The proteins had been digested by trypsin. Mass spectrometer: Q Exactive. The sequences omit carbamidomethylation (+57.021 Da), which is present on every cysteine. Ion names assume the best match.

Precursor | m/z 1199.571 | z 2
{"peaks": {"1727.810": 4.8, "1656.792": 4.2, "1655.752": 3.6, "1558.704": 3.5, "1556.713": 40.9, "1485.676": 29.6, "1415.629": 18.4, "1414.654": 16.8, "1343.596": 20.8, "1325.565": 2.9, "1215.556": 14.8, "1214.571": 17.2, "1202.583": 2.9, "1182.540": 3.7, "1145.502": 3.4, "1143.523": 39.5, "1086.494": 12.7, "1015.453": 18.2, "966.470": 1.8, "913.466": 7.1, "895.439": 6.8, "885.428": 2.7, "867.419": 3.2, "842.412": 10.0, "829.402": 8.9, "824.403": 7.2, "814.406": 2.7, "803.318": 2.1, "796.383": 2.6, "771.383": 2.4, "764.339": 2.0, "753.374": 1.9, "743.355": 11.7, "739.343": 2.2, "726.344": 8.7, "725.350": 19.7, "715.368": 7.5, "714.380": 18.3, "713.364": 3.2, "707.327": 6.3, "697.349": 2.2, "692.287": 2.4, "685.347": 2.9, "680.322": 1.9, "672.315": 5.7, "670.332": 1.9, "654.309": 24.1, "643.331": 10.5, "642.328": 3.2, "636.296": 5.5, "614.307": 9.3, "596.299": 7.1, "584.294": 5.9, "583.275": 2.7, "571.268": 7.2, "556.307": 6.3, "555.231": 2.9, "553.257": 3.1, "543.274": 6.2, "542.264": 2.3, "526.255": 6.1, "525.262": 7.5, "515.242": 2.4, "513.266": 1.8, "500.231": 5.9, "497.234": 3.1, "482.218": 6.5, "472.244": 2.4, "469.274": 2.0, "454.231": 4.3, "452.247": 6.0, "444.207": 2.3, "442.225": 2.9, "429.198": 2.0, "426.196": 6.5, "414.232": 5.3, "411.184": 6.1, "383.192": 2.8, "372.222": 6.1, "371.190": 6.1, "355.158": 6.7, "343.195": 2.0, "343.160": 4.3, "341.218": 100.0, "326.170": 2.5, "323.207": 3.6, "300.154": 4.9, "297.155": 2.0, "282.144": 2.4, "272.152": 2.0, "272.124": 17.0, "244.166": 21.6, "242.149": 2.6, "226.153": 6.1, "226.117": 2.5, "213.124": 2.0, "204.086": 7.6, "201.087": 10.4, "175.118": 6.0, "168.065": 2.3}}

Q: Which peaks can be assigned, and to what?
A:
201.09,AE internal
226.12,QP internal
226.15,y2-H2O
242.15,AVA internal
244.17,y2
272.12,AEA internal
282.14,b3-H2O
300.15,b3
323.21,y3-H2O
341.22,y3
343.16,AEAA internal
343.20,ATAV internal
371.19,VAEA internal
411.18,b4-H2O
429.20,b4
452.25,y4-NH3
469.27,y4
482.22,b5-H2O
500.23,b5
543.27,a6
553.26,b6-H2O
556.31,y5
571.27,b6
643.33,y6
654.31,b7-H2O
672.32,b7
697.35,y7-NH3
714.38,y7
725.35,b8-H2O
743.36,b8
824.40,b9-H2O
829.40,y8
842.41,b9
895.44,b10-H2O
913.47,b10
966.47,b11-H2O
1015.45,y10
1086.49,y11
1143.52,y12
1214.57,y13
1343.60,y14
1414.65,y15
1485.68,y16
1556.71,y17

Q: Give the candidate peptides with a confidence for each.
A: EVAEAATAVAAAEAGAGEDASSQPPK
Confidence: 0.99

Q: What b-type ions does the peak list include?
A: b3, b4, b5, b6, b7, b8, b9 and b10.

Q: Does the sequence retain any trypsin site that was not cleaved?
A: No, none.

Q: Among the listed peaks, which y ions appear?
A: y2, y3, y4, y5, y6, y7, y8, y10, y11, y12, y13, y14, y15, y16 and y17.